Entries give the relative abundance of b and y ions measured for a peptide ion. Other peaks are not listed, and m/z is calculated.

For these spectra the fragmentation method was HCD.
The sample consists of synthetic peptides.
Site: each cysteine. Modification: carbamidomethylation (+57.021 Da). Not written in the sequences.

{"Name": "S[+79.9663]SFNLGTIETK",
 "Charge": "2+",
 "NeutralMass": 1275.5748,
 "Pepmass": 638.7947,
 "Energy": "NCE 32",
 "MZ": [648.36, 875.48, 761.44, 248.16, 377.20, 591.33, 490.29, 147.11, 1022.55, 255.04, 516.15],
 "RelativeIntensity": [100, 43, 41, 28, 16, 14, 12, 10, 4, 3, 2],
 "annotation": ["y6+", "y8+", "y7+", "y2+", "y3+", "y5+", "y4+", "y1+", "y9+", "b2+", "b4+"]}

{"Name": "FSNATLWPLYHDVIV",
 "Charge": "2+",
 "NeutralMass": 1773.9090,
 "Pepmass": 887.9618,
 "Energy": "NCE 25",
 "MZ": [955.52, 1141.60, 820.40, 634.32, 1355.74, 772.88, 1254.69, 420.19, 231.17, 349.15, 829.42, 1544.75, 521.24, 745.39, 582.32, 235.11, 723.35],
 "RelativeIntensity": [100, 68, 29, 20, 20, 18, 18, 17, 15, 10, 10, 10, 9, 8, 7, 5, 4],
 "annotation": ["y8+", "y9+", "b7+", "b6+", "y11+", "b13++", "y10+", "b4+", "y2+", "b3+", "b14++", "b13+", "b5+", "y6+", "y5+", "b2+", "b12++"]}

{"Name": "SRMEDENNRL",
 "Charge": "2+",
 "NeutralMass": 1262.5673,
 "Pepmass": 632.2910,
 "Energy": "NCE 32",
 "MZ": [619.25, 645.33, 1020.44, 760.36, 889.40, 566.74, 748.29, 504.22, 516.29, 862.34, 976.38, 244.14, 375.18],
 "RelativeIntensity": [100, 94, 67, 42, 39, 37, 28, 23, 21, 20, 20, 18, 7],
 "annotation": ["b5+", "y5+", "y8+", "y6+", "y7+", "b9++", "b6+", "b4+", "y4+", "b7+", "b8+", "b2+", "b3+"]}

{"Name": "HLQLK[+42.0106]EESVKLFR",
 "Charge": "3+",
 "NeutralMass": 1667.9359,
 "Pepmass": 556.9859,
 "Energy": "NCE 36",
 "MZ": [563.37, 1007.55, 251.15, 749.47, 435.27, 878.51, 1177.66, 175.12, 492.29, 322.19, 379.21, 791.44, 589.33, 1290.74, 375.24, 645.87, 282.19, 766.45, 920.48, 331.70, 709.90, 504.28, 439.76, 396.22, 1106.58, 460.75, 674.39],
 "RelativeIntensity": [100, 89, 86, 74, 70, 61, 41, 36, 36, 35, 32, 27, 25, 22, 16, 15, 12, 12, 12, 11, 11, 9, 8, 6, 2, 1, 1],
 "annotation": ["y4+", "y8+", "b2+", "y6+", "y3+", "y7+", "y9+", "y1+", "b4+", "y2+", "b3+", "b6+", "y9++", "y10+", "y6++", "y10++", "y4++", "y12++", "b7+", "b5++", "y11++", "y8++", "y7++", "b6++", "b9+", "b7++", "b11++"]}